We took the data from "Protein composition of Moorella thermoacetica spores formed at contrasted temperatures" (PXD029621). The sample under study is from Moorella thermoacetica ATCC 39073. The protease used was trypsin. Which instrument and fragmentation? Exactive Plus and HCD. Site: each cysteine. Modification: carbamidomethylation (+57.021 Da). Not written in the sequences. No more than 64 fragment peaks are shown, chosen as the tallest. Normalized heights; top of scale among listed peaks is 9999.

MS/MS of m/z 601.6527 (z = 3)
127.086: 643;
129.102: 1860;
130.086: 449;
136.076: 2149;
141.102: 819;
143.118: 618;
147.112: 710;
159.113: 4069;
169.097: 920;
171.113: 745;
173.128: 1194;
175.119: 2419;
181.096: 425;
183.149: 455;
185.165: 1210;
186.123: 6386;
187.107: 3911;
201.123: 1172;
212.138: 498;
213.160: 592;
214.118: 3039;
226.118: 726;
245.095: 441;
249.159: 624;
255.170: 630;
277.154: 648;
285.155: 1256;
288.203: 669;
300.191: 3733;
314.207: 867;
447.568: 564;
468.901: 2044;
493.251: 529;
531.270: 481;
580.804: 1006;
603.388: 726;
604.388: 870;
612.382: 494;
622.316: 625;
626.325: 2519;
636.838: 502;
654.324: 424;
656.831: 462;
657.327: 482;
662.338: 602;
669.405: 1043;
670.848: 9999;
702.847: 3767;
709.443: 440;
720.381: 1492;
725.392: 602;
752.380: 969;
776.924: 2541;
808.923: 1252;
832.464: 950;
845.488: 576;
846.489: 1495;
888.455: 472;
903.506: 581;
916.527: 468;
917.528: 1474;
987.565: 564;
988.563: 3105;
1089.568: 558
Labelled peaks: {"175.119": "y_1", "181.096": "y_3 2+", "531.270": "y_9 2+", "580.804": "y_10 2+", "654.324": "y_11 2+", "702.847": "y_12 2+", "752.380": "y_13 2+", "808.923": "y_14 2+", "187.107": "b_2", "300.191": "b_3", "670.848": "y_12-CH4SO 2+", "720.381": "y_13-CH4SO 2+", "776.924": "y_14-CH4SO 2+", "169.097": "b_2-H2O", "159.113": "a_2"}
Peptide candidates:
* SVLVPM(+15.99)VVEQTSRGER (near certain)
Molecular formula: C75H131N23O26S
Share of listed intensity explained: 42%
Backbone bonds with an ion: 8 of 15
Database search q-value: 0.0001
Measured neutral mass: 1801.936 Da